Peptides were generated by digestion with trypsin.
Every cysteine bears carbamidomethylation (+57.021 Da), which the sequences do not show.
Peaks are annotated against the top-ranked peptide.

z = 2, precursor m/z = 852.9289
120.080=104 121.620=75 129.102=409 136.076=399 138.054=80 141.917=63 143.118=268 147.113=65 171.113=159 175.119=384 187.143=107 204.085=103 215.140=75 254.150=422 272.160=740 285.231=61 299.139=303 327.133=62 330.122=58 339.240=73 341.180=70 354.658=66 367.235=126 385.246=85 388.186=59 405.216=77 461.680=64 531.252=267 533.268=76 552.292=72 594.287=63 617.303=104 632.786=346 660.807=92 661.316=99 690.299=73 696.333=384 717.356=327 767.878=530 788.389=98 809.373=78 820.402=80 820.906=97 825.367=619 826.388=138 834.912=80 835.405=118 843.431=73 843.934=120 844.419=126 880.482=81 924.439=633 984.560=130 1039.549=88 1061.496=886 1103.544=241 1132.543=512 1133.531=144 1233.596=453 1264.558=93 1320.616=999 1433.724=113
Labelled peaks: 175.12 [y1+ +R]; 405.22 [y3+ +TE]; 533.27 [y4+ +Q]; 696.33 [y5+ +Y]; 825.37 [y6+ +E]; 924.44 [y7+ +V]; 1061.50 [y8+ +H]; 531.25 [y8++]; 1132.54 [y9+ +A]; 1233.60 [y10+ +T]; 617.30 [y10++]; 1320.62 [y11+ +S]; 660.81 [y11++]; 1433.72 [y12+ +I]; 717.36 [y12++]; 767.88 [y13++ +T]; 171.11 [b2+ +GI]; 272.16 [b3+ +T]; 385.25 [b4+ +I]; 880.48 [b9+]; 388.19 [y3-NH3+]; 254.15 [b3-H2O+]; 367.24 [b4-H2O+]; 143.12 [a2+]; 843.93 [parent-H2O++]; 844.42 [parent-NH3++]; 187.14 [internal IT-CO]; 215.14 [internal IT]; 136.08 [immonium Y]
Sequence: GITISTAHVEYQTER
Match confidence: 0.99
Modifications: none
Theoretical neutral mass: 1703.8479 Da
Share of listed intensity explained: 71%
Bond coverage: 12 of 14
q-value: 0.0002
Order not fixed by the main ion series: G1-I2, T13-E14